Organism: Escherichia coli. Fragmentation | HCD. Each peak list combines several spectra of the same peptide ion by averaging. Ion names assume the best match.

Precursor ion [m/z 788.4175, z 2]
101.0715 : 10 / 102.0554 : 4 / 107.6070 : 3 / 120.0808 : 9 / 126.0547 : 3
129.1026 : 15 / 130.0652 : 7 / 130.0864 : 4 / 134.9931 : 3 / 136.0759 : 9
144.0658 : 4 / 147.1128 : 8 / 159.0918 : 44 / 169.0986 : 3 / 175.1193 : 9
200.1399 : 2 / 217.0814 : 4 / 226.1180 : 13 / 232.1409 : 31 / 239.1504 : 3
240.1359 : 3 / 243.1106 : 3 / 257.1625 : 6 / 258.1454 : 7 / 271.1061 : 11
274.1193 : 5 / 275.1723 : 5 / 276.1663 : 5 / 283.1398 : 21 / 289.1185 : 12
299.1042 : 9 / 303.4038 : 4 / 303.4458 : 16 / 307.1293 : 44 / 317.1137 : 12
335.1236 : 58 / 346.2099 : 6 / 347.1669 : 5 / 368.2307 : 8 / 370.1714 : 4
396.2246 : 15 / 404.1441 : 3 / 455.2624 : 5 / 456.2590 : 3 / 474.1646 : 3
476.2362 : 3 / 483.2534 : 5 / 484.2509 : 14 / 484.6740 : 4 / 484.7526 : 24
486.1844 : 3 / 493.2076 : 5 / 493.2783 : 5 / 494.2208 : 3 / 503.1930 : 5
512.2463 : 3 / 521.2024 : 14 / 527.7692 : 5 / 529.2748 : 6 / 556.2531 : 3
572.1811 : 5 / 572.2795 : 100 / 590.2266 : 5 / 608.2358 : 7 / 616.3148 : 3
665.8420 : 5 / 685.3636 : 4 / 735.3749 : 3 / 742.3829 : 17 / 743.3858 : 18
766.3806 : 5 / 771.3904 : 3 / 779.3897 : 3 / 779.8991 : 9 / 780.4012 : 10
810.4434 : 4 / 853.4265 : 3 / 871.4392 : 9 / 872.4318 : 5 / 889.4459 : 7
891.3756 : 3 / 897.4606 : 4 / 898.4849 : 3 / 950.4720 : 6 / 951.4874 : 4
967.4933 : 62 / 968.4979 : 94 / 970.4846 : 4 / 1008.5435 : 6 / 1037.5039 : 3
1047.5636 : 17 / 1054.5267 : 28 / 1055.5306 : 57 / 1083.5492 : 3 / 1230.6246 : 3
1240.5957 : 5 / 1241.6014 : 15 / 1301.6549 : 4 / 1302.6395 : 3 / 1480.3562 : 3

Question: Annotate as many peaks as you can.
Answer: 101.0715: imm(Q), 120.0808: imm(F), 129.1026: y1-H2O, 130.0864: y1-NH3, 147.1128: y1, 159.0918: imm(W), 169.0986: b2-NH3, 257.1625: y2-H2O, 258.1454: y2-NH3, 275.1723: y2, 283.1398: b3-NH3, 346.2099: y3, 476.2362: y4-NH3, 493.2783: y4, 512.2463: b5-NH3, 529.2748: b5, 766.3806: y6, 779.3897: p-H2O^2, 779.8991: p-NH3^2, 780.4012: p-NH3^2 isotope, 810.4434: b8, 897.4606: b9, 1047.5636: y9, 1083.5492: b10, 1230.6246: b11, 1301.6549: b12, 1302.6395: b12 isotope

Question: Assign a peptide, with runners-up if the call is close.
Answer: KGNTQPALSWFAQK (99%)

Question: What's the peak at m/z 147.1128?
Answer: m/z 147.1128 is y1: the last residue (K), charge 1+.